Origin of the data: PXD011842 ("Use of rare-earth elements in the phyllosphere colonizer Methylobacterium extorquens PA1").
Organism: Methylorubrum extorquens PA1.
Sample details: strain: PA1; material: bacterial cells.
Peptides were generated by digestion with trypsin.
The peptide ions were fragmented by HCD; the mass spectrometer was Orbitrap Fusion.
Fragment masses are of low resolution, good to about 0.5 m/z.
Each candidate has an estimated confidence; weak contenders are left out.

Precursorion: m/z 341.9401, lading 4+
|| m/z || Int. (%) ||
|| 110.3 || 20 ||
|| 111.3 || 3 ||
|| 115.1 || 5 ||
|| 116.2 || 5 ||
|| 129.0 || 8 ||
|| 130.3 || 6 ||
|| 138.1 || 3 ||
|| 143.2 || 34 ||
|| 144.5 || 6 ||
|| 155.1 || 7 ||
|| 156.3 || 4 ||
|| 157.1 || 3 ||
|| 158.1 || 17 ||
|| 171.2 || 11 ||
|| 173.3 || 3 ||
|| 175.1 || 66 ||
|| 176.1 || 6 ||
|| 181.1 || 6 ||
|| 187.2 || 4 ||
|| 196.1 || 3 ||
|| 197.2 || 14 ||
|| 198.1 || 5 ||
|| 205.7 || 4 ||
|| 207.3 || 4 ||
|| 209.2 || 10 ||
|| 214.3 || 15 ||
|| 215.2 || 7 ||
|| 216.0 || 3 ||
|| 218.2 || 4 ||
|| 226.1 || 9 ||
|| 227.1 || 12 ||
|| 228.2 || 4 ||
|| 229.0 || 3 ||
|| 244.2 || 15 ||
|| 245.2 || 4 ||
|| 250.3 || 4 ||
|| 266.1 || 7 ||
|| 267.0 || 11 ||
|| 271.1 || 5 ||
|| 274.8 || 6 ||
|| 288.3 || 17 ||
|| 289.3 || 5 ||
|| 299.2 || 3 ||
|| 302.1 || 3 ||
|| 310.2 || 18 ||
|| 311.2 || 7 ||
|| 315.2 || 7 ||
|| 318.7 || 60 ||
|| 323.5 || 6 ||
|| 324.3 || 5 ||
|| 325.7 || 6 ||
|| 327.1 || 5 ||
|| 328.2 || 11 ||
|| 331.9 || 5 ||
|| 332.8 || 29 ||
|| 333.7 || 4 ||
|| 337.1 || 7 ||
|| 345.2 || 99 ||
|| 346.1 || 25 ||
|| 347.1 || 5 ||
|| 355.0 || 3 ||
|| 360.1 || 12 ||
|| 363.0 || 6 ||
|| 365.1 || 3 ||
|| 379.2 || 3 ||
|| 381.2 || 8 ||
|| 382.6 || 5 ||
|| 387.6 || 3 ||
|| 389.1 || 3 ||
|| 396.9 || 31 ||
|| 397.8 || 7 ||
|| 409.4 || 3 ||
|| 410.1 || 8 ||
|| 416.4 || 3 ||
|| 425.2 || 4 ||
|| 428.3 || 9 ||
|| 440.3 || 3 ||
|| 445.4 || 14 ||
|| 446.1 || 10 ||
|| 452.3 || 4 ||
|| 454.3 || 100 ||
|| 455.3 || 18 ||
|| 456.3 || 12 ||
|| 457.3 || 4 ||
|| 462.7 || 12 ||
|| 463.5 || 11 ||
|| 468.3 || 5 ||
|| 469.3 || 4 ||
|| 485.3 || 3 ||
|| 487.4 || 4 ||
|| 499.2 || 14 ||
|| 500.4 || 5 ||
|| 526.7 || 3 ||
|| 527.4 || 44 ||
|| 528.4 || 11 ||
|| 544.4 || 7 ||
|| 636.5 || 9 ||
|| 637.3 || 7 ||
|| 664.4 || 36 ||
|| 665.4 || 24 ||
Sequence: GREIAHQDIGLR [high, 99%]
Mods: none; Molecular formula: C57H97N21O18; Calculated mass: 1363.7320 Da; Precursor mass error: -0.5 ppm; Share of listed intensity explained: 47%; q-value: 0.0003; Protein: Translation initiation factor IF-3 (infC, B7KV98); Protein positions: 129-140; Taxon: Methylorubrum extorquens
Labelled peaks: 110.3 = imm(H); 158.1 = y1-NH3; 175.1 = y1; 197.2 = b2-NH3; 214.3 = b2; 288.3 = y2; 328.2 = y3-NH3; 332.8 = b6++; 345.2 = y3; 360.1 = b10+++; 396.9 = b7++; 428.3 = a4; 445.4 = b8-H2O++; 454.3 = b8++; 527.4 = b5; 528.4 = b5 13C; 664.4 = b6